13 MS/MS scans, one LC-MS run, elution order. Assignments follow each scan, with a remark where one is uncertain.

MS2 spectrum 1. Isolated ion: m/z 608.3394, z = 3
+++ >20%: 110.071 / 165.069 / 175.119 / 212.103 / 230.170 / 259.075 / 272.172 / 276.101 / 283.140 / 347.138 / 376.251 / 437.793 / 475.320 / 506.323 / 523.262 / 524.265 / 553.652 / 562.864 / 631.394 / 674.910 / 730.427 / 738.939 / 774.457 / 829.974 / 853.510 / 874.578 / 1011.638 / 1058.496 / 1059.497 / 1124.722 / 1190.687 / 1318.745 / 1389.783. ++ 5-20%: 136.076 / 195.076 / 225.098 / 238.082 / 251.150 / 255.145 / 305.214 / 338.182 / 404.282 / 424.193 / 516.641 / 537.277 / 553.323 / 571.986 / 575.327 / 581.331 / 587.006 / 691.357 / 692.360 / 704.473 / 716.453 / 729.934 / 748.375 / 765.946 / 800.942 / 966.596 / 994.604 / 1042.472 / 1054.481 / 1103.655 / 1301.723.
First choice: M[Oxidation]QAQSHLHGIK[TMTpro]PR
Match confidence: 0.99
Taxon: Mus musculus
Residues whose order the peaks leave open: M1-Q2, G9-I10
Matched peaks:
110.07 Imm-H
175.12 y1
212.10 b2-CH4SO
225.10 internal SH
251.15 internal HL
255.15 y2-NH3
259.08 b2-NH3
272.17 y2
276.10 b2
283.14 b3-CH4SO
305.21 intact tag
338.18 internal SHL
347.14 b3
424.19 internal AQSH
437.79 y5++
506.32 y6++
516.64 y11+++
562.86 y7++
587.01 precursor-CH4SO+++
631.39 y8++
674.91 y9++
704.47 y3
729.93 y10-H2O++
730.43 y10-NH3++
738.94 y10++
748.38 b7-CH4SO
765.95 y11-NH3++
774.46 y11++
829.97 y12-NH3++
874.58 y5
994.60 y6-NH3
1011.64 y6
1124.72 y7

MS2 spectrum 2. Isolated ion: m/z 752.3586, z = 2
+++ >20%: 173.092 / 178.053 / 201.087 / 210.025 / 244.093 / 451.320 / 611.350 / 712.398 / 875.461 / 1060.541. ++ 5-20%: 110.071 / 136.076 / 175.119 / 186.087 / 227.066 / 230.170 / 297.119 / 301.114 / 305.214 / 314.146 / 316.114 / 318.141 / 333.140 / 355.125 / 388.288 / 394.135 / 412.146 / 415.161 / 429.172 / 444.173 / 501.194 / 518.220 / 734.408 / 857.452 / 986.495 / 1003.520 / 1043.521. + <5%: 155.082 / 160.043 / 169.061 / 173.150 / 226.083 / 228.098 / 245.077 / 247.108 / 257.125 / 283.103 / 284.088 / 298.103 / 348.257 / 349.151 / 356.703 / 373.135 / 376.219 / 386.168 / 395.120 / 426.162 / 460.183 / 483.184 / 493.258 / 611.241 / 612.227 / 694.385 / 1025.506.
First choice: AEDQGQYTC[Carbamidomethyl]K[TMTpro]
Match confidence: 0.99
Taxon: Mus musculus
Residues whose order the peaks leave open: A1-E2
Matched peaks:
136.08 Imm-Y
173.09 a2
186.09 internal QG
201.09 b2
227.07 internal ED-H2O
244.09 internal DQ
245.08 internal ED
298.10 b3-H2O
301.11 internal DQG
305.21 intact tag
314.15 internal QGQ
316.11 b3
349.15 internal GQY
355.13 internal EDQ-H2O
373.14 internal EDQ
426.16 b4-H2O
429.17 internal DQGQ
444.17 b4
451.32 y1
483.18 b5-H2O
493.26 y5-H2O++
501.19 b5
611.24 b6-H2O
611.35 y2
612.23 b6-NH3
694.39 y3-H2O
712.40 y3
857.45 y4-H2O
875.46 y4
986.50 y5-NH3
1003.52 y5
1043.52 y6-NH3
1060.54 y6

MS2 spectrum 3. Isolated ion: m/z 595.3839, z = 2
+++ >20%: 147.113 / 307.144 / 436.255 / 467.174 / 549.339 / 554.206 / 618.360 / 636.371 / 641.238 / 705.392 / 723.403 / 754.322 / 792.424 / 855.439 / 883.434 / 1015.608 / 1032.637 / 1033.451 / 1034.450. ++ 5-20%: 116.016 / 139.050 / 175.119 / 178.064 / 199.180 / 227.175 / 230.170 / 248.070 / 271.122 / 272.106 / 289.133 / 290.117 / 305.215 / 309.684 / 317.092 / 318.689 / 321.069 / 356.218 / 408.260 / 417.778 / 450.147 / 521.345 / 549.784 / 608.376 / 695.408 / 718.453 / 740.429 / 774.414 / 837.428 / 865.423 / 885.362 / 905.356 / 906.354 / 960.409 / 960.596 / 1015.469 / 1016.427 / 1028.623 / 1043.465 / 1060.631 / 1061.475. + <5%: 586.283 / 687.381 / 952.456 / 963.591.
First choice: unknown

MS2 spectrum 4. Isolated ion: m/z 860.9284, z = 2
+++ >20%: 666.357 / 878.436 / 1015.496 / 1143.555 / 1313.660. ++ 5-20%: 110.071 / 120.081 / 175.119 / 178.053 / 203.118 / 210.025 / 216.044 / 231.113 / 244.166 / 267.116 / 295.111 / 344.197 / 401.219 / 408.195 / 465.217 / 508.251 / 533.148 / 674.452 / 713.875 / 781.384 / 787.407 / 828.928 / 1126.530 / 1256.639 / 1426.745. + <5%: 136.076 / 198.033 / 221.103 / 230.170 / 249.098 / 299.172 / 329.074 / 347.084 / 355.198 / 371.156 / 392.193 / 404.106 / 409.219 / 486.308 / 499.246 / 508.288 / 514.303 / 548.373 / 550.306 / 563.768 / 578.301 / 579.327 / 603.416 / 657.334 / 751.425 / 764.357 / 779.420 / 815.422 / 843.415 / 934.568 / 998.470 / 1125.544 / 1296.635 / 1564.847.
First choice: M[Oxidation]FLGIQHPDSAVSFR
Match confidence: 0.99
Taxon: Mus musculus
Residues whose order the peaks leave open: S13-F14
Matched peaks:
110.07 Imm-H
120.08 Imm-F
175.12 y1
231.11 b2-CH4SO
267.12 a2
295.11 b2
299.17 internal GIQ
344.20 b3-CH4SO
371.16 internal PDSA
392.19 y3-NH3
401.22 b4-CH4SO
408.20 b3
409.22 y3
465.22 b4
499.25 y9-H2O++
508.25 y9++
508.29 y4
514.30 b5-CH4SO
550.31 a5
563.77 y10-NH3++
578.30 b5
579.33 y5
657.33 y12++
666.36 y6
713.88 y13++
764.36 y7-NH3
779.42 b7-CH4SO
781.38 y7
787.41 y14++
815.42 a7
828.93 precursor-CH4SO++
843.42 b7
878.44 y8
998.47 y9-NH3
1015.50 y9
1125.54 y10-H2O
1126.53 y10-NH3
1143.56 y10
1256.64 y11
1296.64 y12-NH3
1313.66 y12
1426.75 y13

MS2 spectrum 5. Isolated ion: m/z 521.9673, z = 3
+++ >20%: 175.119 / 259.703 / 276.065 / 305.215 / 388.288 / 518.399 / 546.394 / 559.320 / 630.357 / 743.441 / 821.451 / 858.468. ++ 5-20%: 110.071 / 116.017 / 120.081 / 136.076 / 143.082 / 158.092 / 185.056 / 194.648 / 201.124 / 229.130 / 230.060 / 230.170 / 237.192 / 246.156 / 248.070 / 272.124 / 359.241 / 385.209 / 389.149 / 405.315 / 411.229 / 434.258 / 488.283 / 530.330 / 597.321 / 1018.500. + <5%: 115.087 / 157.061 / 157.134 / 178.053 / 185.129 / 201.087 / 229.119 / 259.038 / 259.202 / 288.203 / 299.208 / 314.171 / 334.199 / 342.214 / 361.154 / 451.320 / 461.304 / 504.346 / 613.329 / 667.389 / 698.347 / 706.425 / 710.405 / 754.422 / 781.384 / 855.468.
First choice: K[TMTpro]IC[Carbamidomethyl]DIAAELAR
Match confidence: 0.98
Taxon: Mus musculus
Residues whose order the peaks leave open: K1-I2
Matched peaks:
115.09 internal AA-CO
143.08 internal AA
157.13 internal IA-CO
158.09 y1-NH3
175.12 y1
185.13 internal IA
201.09 internal AE
201.12 internal DI-CO
229.12 internal DI
229.13 y2-NH3
246.16 y2
248.07 internal C[Carbamidomethyl]D-CO
272.12 internal AAE
276.07 internal C[Carbamidomethyl]D
305.22 intact tag
314.17 internal AEL
342.21 y3-NH3
359.24 y3
385.21 internal IAAE
389.15 internal IC[Carbamidomethyl]D
405.32 a1
411.23 b4++
488.28 y4
518.40 a2
546.39 b2
559.32 y5
613.33 y6-NH3
630.36 y6
706.43 b3
743.44 y7
821.45 b4
858.47 y8
1018.50 y9

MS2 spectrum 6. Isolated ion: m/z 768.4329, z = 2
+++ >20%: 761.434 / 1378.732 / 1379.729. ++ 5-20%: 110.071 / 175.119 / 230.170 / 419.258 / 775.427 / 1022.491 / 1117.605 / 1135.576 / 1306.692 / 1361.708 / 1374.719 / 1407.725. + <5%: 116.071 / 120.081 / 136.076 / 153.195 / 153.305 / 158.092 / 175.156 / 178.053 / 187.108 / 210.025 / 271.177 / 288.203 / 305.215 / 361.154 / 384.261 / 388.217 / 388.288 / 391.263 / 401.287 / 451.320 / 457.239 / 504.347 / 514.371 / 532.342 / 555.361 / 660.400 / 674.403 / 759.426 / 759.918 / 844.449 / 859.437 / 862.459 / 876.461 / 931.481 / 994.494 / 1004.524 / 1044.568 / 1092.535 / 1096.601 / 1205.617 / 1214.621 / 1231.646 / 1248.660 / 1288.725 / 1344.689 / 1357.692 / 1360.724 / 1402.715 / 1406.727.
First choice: [TMTpro]-NLQDSC[Carbamidomethyl]LLIR
Match confidence: 0.99
Taxon: Mus musculus
Termini: one end was not made by the enzyme
Residues whose order the peaks leave open: none
Matched peaks:
158.09 y1-NH3
175.12 y1
271.18 y2-NH3
288.20 y2
305.22 intact tag
361.15 internal SC[Carbamidomethyl]L
384.26 y3-NH3
391.26 a1
401.29 y3
419.26 b1
504.35 a2
514.37 y4
532.34 b2
660.40 b3
674.40 y5
759.43 precursor-H2O++
759.92 precursor-NH3++
761.43 y6
775.43 b4
844.45 b5-H2O
859.44 y7-NH3
862.46 b5
876.46 y7
994.49 a6
1004.52 y8
1022.49 b6
1117.61 y9
1135.58 b7
1248.66 b8

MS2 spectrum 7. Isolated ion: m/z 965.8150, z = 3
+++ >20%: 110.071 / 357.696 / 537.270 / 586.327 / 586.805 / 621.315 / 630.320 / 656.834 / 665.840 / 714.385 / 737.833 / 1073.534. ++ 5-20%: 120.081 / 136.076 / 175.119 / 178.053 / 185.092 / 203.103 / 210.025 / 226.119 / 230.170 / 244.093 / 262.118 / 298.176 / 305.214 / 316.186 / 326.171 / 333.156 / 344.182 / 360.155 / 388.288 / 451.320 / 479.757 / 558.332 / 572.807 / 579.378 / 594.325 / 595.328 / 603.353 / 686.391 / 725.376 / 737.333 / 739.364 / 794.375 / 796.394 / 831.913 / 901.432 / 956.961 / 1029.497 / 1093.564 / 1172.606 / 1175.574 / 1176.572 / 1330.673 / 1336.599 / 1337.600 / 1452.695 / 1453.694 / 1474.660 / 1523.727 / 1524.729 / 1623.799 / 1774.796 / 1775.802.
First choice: M[Oxidation]SDAGK[TMTpro]YTVVAGGNMSTANLFVEGR
Match confidence: 0.50
Matched peaks:
120.08 Imm-F
136.08 Imm-Y
175.12 y1
305.21 intact tag
537.27 b7++
1073.53 b7
1093.56 y10
1452.70 y14
1453.69 y14 iso1
1523.73 y15
1524.73 y15 iso1

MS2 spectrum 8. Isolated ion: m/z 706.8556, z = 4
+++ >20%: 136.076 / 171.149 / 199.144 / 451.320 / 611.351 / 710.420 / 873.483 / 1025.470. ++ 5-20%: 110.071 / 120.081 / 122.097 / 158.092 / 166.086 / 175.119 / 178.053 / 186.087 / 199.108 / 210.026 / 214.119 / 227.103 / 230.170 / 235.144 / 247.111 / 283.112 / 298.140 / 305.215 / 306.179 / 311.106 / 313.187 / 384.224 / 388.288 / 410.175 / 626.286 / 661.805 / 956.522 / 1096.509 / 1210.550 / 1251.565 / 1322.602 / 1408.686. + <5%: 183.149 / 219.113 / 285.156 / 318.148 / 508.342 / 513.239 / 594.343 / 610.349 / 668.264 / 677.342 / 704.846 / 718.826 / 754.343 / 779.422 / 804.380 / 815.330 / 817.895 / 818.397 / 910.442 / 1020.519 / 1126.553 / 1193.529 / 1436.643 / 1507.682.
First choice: VVNAPIFHVNSDDPEAVM[Oxidation]YVC[Carbamidomethyl]K[TMTpro]
Match confidence: 0.90
Taxon: Mus musculus
Residues whose order the peaks leave open: P5-D13, P14-E15, A16-V17
Matched peaks:
110.07 Imm-H
120.08 Imm-F
136.08 Imm-Y
158.09 internal NA-CO
171.15 a2
186.09 internal NA
199.11 internal PE-CO
199.14 b2
214.12 internal VN
227.10 internal PE
247.11 internal VM[Oxidation]
283.11 internal M[Oxidation]Y-CO
285.16 internal VNA
298.14 internal PEA
305.22 intact tag
306.18 y2++
311.11 internal M[Oxidation]Y
313.19 b3
318.15 internal AVM[Oxidation]
384.22 b4
410.18 internal VM[Oxidation]Y
451.32 y1
594.34 internal PIFHV
611.35 y2
704.85 b13++
710.42 y3
817.90 b15++
818.40 b15++ iso1
873.48 y4
956.52 y5-CH4SO
1020.52 y5
1408.69 b13

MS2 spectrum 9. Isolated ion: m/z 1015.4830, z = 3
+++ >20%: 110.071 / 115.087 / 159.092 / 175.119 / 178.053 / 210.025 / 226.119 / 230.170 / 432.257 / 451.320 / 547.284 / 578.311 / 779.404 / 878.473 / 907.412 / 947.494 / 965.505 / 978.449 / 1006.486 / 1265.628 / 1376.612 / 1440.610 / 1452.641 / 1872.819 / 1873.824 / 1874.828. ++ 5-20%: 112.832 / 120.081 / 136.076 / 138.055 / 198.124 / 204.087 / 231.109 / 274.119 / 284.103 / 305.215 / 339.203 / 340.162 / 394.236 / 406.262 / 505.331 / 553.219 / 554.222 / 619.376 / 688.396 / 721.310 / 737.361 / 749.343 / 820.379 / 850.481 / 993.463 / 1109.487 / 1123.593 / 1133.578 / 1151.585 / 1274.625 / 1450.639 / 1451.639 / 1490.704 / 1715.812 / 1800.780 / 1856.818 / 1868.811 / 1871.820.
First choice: [TMTpro]-TVNC[Carbamidomethyl]VSWNPQIPSM[Oxidation]MASASDDGTVR at M+1
Match confidence: 0.85
Competing matches: [TMTpro]-TVNC[Carbamidomethyl]VSWNPQIP[Oxidation]SMMASASDDGTVR at M+1 - 0.05; [TMTpro]-TVNC[Carbamidomethyl]VSWNPQIPSMM[Oxidation]ASASDDGTVR at M+1 - 0.05
The site of the modification is ambiguous.
Taxon: Mus musculus
Residues whose order the peaks leave open: P9-I11, P12-M14, S19-D20, G22-V24
Matched peaks, taking the likeliest candidate:
159.09 Imm-W
175.12 y1
198.12 internal PQ-CO
226.12 internal PQ
274.12 internal SW
305.22 intact tag
339.20 internal PQI
340.16 internal NPQ
406.26 b1
432.26 y4
505.33 b2
547.28 y5
619.38 b3
749.34 y7
779.40 b4
820.38 y8
850.48 a5
878.47 b5
907.41 y9
947.49 b6-H2O
965.51 b6
978.45 y10
1109.49 y11
1123.59 a7
1133.58 b7-H2O
1151.59 b7
1265.63 b8
1376.61 y14-CH4SO
1440.61 y14
1874.83 y18-H2O

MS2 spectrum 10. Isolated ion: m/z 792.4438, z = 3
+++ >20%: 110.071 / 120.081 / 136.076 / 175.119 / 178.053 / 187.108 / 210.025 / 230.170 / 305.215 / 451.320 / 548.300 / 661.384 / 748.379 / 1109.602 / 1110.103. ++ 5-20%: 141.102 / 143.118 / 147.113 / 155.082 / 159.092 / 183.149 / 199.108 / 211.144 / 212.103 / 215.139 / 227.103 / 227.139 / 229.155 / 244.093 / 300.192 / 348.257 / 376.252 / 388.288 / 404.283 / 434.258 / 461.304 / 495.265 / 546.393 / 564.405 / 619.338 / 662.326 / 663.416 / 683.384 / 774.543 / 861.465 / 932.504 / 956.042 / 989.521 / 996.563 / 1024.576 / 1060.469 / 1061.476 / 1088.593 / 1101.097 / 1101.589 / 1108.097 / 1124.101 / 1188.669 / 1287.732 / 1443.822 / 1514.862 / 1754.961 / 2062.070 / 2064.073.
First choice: [TMTpro]-ANEELAGVVAEVQK[TMTpro]N[Ammonia-loss]GR
Match confidence: 0.45
Competing matches: [TMTpro]-ANEELAGVVAEVQ[Ammonia-loss]K[TMTpro]NGR - 0.25
The site of the modification is ambiguous.
Matched peaks, taking the likeliest candidate:
175.12 y1
305.22 intact tag
348.26 a1
376.25 b1
619.34 b3
748.38 b4
861.47 b5
932.50 b6
989.52 b7
1088.59 b8
1101.10 b16++
1101.59 b16++ iso1
1188.67 y8
1287.73 y9
1443.82 y11
1514.86 y12

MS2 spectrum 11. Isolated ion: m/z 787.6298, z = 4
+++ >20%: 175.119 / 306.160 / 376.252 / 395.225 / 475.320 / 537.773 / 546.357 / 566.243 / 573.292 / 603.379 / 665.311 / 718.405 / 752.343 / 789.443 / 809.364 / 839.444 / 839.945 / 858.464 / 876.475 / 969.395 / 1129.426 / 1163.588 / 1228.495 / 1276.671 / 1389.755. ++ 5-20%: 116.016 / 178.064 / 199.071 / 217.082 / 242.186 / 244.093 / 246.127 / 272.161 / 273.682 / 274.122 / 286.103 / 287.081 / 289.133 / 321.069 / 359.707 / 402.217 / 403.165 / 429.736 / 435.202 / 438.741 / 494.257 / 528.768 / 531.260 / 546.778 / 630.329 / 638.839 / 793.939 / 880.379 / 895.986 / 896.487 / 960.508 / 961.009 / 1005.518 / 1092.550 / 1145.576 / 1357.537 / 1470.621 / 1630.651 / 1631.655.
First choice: AVAGDASESALLK[TMTpro]C[Carbamidomethyl]IEVC[Carbamidomethyl]C[Carbamidomethyl]GSVMEMR
Match confidence: 0.99
Taxon: Mus musculus
Residues whose order the peaks leave open: A1-K13
Matched peaks:
175.12 y1
244.09 internal AGD
272.16 internal SAL
289.13 y2-NH3
306.16 y2
403.17 internal C[Carbamidomethyl]IE
435.20 y3
566.24 y4
665.31 y5
752.34 y6
809.36 y7
839.44 b14++
839.95 b14++ iso1
895.99 b15++
896.49 b15++ iso1
960.51 b16++
961.01 b16++ iso1
969.40 y8
1129.43 y9
1228.50 y10
1357.54 y11
1470.62 y12
1630.65 y13
1631.66 y13 iso1

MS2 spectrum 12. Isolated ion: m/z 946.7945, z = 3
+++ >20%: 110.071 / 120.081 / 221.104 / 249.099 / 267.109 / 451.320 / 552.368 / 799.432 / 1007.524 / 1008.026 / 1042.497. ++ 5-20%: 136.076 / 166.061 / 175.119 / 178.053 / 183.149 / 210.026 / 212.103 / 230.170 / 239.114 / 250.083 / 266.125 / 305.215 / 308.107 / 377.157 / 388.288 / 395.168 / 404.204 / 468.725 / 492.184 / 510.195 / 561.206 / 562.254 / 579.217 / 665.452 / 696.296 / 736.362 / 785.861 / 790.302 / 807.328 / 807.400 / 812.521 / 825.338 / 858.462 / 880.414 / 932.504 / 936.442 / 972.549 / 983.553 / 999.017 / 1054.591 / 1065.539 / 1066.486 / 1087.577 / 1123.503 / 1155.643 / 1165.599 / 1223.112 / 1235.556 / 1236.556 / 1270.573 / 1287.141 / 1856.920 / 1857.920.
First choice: EHQDSLDPNSPRDFIDC[Carbamidomethyl]FLTK[TMTpro]
Match confidence: 0.99
Taxon: Mus musculus
Residues whose order the peaks leave open: E1-H2, S5-D7, P8-S10, P11-I15
Matched peaks:
110.07 Imm-H
120.08 Imm-F
212.10 internal PN
239.11 a2
249.10 b2-H2O
266.13 internal HQ
267.11 b2
305.22 intact tag
308.11 internal C[Carbamidomethyl]F
377.16 b3-H2O
395.17 b3
451.32 y1
492.18 b4-H2O
510.20 b4
552.37 y2
579.22 b5-H2O
665.45 y3
807.33 b7-H2O
812.52 y4
825.34 b7
858.46 y11++
972.55 y5
999.02 y14-NH3++
1007.52 y14++
1008.03 y14++ iso1
1087.58 y6

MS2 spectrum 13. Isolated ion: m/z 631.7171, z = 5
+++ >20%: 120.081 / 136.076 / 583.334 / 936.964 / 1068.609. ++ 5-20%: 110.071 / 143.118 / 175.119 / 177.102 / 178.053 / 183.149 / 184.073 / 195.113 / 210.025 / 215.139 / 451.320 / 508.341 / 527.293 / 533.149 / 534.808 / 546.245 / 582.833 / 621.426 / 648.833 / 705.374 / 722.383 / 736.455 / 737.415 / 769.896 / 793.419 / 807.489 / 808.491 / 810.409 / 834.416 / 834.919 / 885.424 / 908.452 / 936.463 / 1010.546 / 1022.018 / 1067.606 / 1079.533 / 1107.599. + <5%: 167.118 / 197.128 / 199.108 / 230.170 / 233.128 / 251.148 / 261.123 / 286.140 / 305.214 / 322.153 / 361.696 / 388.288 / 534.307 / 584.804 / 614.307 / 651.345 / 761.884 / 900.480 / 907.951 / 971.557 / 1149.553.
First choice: TRC[Carbamidomethyl]QPLELDGLGFEELQDLC[Carbamidomethyl]RQLHAR
Match confidence: 0.90
Taxon: Mus musculus
Residues whose order the peaks leave open: T1-Q4, L6-E7, L8-L11, L19-A25
Matched peaks:
110.07 Imm-H
120.08 Imm-F
175.12 y1
286.14 internal LDG
322.15 b5++
527.29 y8++
546.25 b4
584.80 y9++
648.83 y10++
705.37 y11++
769.90 y12++
834.42 y13++
834.92 y13++ iso1
885.42 b7
907.95 y14++
908.45 y14++ iso1
936.46 y15++
936.96 y15++ iso1

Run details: Species listed for the study: Acyrthosiphon pisum and Mus musculus. Experimental condition: material: tissue membrane protein fraction (pooled TMT mix of six tissues); tmt channels: kidney, heart, brain, liver, brown adipose tissue, white adipose tissue (2 replicates each), tissue mixture; extract: SDC-ACE enriched de-palmitoylated peptides; method: TMTpro labelling, high pH RP fractionation, Orbitrap Exploris 480, HCD; fraction: high pH fraction 04. The digesting enzyme was trypsin. These are HCD spectra.